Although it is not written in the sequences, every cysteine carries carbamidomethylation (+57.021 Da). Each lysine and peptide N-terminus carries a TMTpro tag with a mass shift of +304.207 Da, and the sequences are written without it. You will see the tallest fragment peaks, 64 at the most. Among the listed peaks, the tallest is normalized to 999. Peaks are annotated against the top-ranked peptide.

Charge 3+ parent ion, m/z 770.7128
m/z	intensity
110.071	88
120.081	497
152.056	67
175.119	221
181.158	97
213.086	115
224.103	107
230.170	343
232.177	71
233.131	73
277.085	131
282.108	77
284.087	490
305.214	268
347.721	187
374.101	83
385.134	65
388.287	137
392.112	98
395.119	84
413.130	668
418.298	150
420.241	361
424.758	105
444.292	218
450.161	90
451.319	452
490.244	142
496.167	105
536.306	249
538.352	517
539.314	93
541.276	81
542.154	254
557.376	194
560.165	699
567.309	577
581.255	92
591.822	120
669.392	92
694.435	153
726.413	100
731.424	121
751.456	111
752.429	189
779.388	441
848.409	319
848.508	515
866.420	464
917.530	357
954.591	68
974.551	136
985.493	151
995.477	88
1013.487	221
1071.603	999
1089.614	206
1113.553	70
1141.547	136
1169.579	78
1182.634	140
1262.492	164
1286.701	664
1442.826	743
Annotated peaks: 1071.603 y11-H3PO4; 567.309 b2; 848.508 y8; 120.081 Imm-F; 866.420 b5; 779.388 b4; 420.241 b1; 917.530 y9-H3PO4; 848.409 b5-H2O; 305.214 cleaved tag; 536.306 y11-H3PO4++; 175.119 y1; 1013.487 b6; 444.292 y4; 557.376 y5; 347.721 y6++; 694.435 y6; 985.493 a6; 974.551 y10-H3PO4; 1141.547 b7; 213.086 int(PD); 751.456 y7; 424.758 y8++; 539.314 a2; 110.071 Imm-H; 995.477 b6-H2O; 1169.579 y11; 1113.553 a7
Interpretation: DFPDSFQPGS(+79.97)PGHLGVIR
Chance of being right: 99%
Modified residues: phosphorylation on S10
Elemental formula: C95[13C]7H154N25[15N]2O32P
Cleavages seen: 12 of 17
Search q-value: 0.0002
Source protein: Zinc finger and BTB domain-containing protein 7C (Zbtb7c, Q8VCZ7)
Protein positions: 206-223
Protein's organism: Mus musculus
Observed mass: 2309.117 Da
Order not shown by the fragments: P3-D4, P8-S10, G15-I17

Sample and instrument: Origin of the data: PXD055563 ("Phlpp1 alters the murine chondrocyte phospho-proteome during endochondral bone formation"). Origin (species): Mus musculus. Experimental condition: material: chondrocytes; extract: phosphopeptide enriched (Fe-NTA); fraction: 08. Proteins were subjected to digestion with trypsin. Data acquired on Orbitrap Fusion Lumos.